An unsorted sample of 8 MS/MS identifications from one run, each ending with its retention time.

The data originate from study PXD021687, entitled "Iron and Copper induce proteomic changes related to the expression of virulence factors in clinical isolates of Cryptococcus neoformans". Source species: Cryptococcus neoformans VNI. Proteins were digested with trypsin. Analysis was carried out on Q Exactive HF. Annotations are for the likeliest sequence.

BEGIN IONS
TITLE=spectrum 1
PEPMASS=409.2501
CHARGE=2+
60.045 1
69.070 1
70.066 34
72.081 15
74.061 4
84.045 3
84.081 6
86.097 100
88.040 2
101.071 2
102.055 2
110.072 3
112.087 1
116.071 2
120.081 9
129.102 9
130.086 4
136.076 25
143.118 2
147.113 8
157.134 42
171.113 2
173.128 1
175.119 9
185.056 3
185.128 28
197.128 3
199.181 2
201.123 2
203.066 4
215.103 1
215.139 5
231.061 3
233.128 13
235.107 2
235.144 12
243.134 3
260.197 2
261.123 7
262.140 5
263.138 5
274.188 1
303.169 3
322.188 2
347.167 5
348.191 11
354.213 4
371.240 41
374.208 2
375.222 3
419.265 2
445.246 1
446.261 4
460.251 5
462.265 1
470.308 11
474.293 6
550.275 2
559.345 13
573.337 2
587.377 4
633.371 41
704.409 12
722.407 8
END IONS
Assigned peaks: 175.119: y1 +R; 274.188: y2 +V; 371.240: y3 +P; 470.308: y4 +V; 633.371: y5 +Y; 704.409: y6 +A; 185.128: b2 +LA; 348.191: b3 +Y; 354.213: y3-NH3; 157.134: a2; 197.128: internal VP; 235.107: internal AY; 235.144: internal YV-CO; 263.138: internal YV; 70.066: imm(P); 72.081: imm(V); 86.097: imm(L/I); 112.087: imm(R-NH3); 136.076: imm(Y)
What it could be:
1. LAYVPVR (prob. 99%)
Recorded at 51.2 min

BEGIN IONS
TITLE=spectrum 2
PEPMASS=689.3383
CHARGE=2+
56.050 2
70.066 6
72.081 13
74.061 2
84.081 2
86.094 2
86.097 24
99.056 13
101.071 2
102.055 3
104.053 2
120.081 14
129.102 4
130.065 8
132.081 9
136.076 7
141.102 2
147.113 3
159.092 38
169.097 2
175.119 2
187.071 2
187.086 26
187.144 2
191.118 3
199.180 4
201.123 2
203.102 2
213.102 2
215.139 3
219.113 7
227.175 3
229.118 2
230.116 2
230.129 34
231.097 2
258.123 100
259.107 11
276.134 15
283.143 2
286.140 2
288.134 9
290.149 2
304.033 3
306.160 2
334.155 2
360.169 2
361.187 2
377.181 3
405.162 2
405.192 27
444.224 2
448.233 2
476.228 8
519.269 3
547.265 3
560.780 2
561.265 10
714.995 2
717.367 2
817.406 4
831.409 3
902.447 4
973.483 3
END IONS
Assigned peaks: 276.134: y2 +WA; 377.181: y3 +T; 561.265: y5 +PS; 717.367: y6 +R; 831.409: y7 +N; 902.447: y8 +A; 973.483: y9 +A; 560.780: y10^2 +F; 258.123: b2 +AW; 405.192: b3 +F; 476.228: b4 +A; 547.265: b5 +A; 817.406: b7 +NR; 230.129: a2; 448.233: a4; 519.269: a5; 191.118: internal FA-CO; 219.113: internal FA; 286.140: internal PST; 288.134: internal TW; 290.149: internal FAA; 306.160: internal WF-CO; 334.155: internal WF; 70.066: imm(P); 74.061: imm(T); 120.081: imm(F); 159.092: imm(W)
What it could be:
1. AWFAANRPSTWA (prob. 99%)
Recorded at 85.5 min

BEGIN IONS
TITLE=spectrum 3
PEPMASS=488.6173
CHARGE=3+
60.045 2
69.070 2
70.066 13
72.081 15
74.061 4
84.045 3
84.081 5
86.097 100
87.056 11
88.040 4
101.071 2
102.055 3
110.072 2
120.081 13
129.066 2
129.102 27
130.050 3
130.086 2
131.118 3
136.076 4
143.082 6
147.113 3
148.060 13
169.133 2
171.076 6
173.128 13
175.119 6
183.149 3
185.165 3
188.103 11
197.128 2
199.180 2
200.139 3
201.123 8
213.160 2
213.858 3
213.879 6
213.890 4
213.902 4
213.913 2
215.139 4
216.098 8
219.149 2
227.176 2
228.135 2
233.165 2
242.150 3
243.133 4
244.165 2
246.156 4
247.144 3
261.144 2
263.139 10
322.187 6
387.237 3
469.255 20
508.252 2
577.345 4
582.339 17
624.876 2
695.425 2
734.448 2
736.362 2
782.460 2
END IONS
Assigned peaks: 175.119: y1 +R; 322.187: y2 +F; 469.255: y3 +F; 582.339: y4 +L; 695.425: y5 +I; 782.460: y6 +S; 624.876: y11^2; 216.098: b2 +NT; 87.056: a1; 188.103: a2; 101.071: internal GA-CO; 129.066: internal GA; 173.128: internal LS-CO; 199.180: internal IL-CO; 200.139: internal AK; 201.123: internal LS; 227.176: internal IL; 60.045: imm(S); 70.066: imm(P); 74.061: imm(T); 84.081: imm(K-NH3); 86.097: imm(L/I); 120.081: imm(F)
What it could be:
1. NTGAKPLSILFFR (prob. 99%)
Recorded at 94.9 min

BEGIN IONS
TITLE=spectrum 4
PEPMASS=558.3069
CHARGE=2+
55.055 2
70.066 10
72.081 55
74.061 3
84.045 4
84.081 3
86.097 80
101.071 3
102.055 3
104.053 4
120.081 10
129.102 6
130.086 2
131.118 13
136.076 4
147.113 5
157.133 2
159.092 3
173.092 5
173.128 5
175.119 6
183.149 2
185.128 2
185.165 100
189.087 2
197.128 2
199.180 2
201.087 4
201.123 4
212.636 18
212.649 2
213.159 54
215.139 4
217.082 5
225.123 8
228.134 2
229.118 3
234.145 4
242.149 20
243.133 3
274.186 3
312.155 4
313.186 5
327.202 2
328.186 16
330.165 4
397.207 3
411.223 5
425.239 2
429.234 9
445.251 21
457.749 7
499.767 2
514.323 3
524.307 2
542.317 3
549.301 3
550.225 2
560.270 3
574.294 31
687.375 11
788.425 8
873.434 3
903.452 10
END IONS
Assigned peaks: 175.119: y1 +R; 274.186: y2 +V; 445.251: y4 +GN; 574.294: y5 +E; 687.375: y6 +L; 788.425: y7 +T; 903.452: y8 +D; 213.159: b2 +VL; 328.186: b3 +D; 429.234: b4 +T; 542.317: b5 +L; 499.767: y9-H2O^2; 411.223: b4-H2O; 524.307: b5-H2O; 185.165: a2; 514.323: a5; 549.301: prec-H2O^2; 189.087: internal DT-CO; 197.128: internal TL-H2O; 201.123: internal LD-CO; 215.139: internal TL; 217.082: internal DT; 225.123: internal LE-H2O; 229.118: internal LD; 243.133: internal LE; 312.155: internal LDT-H2O; 330.165: internal LDT; 72.081: imm(V); 74.061: imm(T); 84.045: imm(E-H2O); 86.097: imm(L/I); 102.055: imm(E)
What it could be:
1. VLDTLEGNVR (prob. 99%)
Recorded at 54.3 min

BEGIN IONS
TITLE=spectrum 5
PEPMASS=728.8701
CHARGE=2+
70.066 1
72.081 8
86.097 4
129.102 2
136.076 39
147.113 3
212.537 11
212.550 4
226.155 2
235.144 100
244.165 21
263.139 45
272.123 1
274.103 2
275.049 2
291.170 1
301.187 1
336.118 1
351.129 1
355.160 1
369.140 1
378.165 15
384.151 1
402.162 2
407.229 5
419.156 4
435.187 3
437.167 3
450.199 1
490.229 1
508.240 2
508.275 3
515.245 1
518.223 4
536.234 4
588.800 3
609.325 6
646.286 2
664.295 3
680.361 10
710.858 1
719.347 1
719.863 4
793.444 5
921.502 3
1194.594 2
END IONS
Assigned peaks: 147.113: y1 +K; 244.165: y2 +P; 407.229: y3 +Y; 508.275: y4 +T; 609.325: y5 +T; 680.361: y6 +A; 793.444: y7 +I; 921.502: y9 +GA; 1194.594: y12 +DGT; 263.139: b2 +YV; 378.165: b3 +D; 435.187: b4 +G; 536.234: b5 +T; 664.295: b7 +GA; 129.102: y1-H2O; 226.155: y2-H2O; 588.800: y12-H2O^2; 518.223: b5-H2O; 646.286: b7-H2O; 235.144: a2; 508.240: a5; 719.863: prec-H2O^2; 272.123: internal VDG; 274.103: internal DGT; 70.066: imm(P); 72.081: imm(V); 86.097: imm(L/I); 136.076: imm(Y)
What it could be:
1. YVDGTGAIATTYPK (prob. 99%)
Recorded at 60.0 min

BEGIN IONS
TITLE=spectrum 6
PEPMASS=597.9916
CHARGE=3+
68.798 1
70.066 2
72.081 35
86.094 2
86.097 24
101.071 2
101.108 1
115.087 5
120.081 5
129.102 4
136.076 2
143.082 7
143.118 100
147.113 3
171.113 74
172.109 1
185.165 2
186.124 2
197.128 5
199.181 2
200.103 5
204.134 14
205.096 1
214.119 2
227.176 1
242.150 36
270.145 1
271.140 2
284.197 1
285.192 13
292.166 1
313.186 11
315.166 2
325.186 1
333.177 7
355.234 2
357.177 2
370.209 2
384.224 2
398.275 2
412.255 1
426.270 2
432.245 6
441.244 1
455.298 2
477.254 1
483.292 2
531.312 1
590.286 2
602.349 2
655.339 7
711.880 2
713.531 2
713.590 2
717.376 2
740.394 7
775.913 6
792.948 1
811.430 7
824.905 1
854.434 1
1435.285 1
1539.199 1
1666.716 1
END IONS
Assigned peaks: 147.113: y1 +K; 204.134: y2 +G; 333.177: y3 +E; 432.245: y4 +V; 531.312: y5 +V; 602.349: y6 +A; 717.376: y7 +D; 854.434: y8 +H; 477.254: y9^2 +V; 655.339: y12^2 +LQD; 711.880: y13^2 +I; 740.394: y14^2 +G; 775.913: y15^2 +A; 811.430: y16^2 +A; 171.113: b2 +AV; 242.150: b3 +A; 313.186: b4 +A; 370.209: b5 +G; 483.292: b6 +I; 129.102: y1-H2O; 186.124: y2-H2O; 315.166: y3-H2O; 590.286: y11-NH3^2; 143.118: a2; 285.192: a4; 455.298: a6; 115.087: internal AA-CO; 143.082: internal AA; 199.181: internal IL-CO; 200.103: internal AAG; 227.176: internal IL; 284.197: internal GIL; 355.234: internal ILQ; 357.177: internal LQD; 412.255: internal GILQ; 72.081: imm(V); 86.097: imm(L/I); 101.071: imm(Q); 101.108: imm(K)
What it could be:
1. AVAAGILQDVHDAVVEGK (prob. 99%)
Recorded at 129.8 min

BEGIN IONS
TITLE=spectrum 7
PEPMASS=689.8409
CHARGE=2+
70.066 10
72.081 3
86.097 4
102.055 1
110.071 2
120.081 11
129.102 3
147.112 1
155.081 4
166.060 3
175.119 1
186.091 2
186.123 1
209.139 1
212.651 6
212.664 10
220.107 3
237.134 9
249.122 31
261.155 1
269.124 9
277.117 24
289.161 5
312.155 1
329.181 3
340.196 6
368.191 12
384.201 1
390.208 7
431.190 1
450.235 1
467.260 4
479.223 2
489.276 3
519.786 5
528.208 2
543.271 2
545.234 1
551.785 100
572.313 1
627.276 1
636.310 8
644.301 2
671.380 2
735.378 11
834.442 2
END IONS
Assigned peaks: 175.119: y1 +R; 289.161: y3 +GG; 390.208: y4 +T; 489.276: y5 +V; 636.310: y6 +M(+15.99); 735.378: y7 +V; 368.191: y7^2; 834.442: y8 +V; 551.785: y11^2 +PGN; 277.117: b2 +FE; 431.190: b4 +PG; 545.234: b5 +N; 644.301: b6 +V; 572.313: y6-CH4SO; 671.380: y7-CH4SO; 519.786: y11-CH4SO^2; 543.271: y11-NH3^2; 528.208: b5-NH3; 627.276: b6-NH3; 249.122: a2; 155.081: internal PG; 269.124: internal PGN; 467.260: internal PGNVV; 70.066: imm(P); 72.081: imm(V); 102.055: imm(E); 120.081: imm(F)
What it could be:
1. FEPGNVVM(+15.99)VTGGR (prob. 99%)
Recorded at 64.7 min

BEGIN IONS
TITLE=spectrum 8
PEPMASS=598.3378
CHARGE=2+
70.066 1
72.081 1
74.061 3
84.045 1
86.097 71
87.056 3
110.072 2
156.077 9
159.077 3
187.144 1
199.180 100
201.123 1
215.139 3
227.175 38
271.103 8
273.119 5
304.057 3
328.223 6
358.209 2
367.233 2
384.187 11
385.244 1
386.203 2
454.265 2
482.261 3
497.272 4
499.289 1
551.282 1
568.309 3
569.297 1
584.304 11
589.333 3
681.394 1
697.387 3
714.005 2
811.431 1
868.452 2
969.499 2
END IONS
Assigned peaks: 156.077: y1 +H; 271.103: y2 +D; 384.187: y3 +I; 497.272: y4 +I; 584.304: y5 +S; 697.387: y6 +L; 811.431: y7 +N; 868.452: y8 +G; 969.499: y9 +T; 227.175: b2 +LI; 328.223: b3 +T; 385.244: b4 +G; 499.289: b5 +N; 367.233: b4-H2O; 482.261: b5-NH3; 681.394: b7-H2O; 199.180: a2; 589.333: prec-H2O^2; 159.077: internal TG; 187.144: internal IT-CO; 201.123: internal LS; 215.139: internal IT; 273.119: internal TGN; 386.203: internal ITGN; 74.061: imm(T); 86.097: imm(L/I); 87.056: imm(N); 110.072: imm(H)
What it could be:
1. LITGNLSIIDH (prob. 99%)
Recorded at 86.7 min